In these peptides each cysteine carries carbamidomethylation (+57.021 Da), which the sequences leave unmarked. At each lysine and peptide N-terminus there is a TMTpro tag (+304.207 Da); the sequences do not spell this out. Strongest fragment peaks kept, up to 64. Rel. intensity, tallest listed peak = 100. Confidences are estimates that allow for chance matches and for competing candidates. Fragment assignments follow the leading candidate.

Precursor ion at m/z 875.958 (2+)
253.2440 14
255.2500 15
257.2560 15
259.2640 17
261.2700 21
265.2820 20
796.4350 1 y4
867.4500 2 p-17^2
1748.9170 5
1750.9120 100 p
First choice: NYELMESEK
P(correct): 60%
Alternative assignments: something unlisted [40%]
Observed mass: 1749.901 Da

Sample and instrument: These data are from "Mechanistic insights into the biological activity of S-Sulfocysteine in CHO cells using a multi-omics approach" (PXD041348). organism=Cricetulus griseus. The sample: run type: fraction series; strain: CHO-K1 GS; material: cells; extract: tryptic peptides, high pH reversed-phase fraction; fraction: fraction 2. The sample was digested using trypsin. The data come from timsTOF Pro.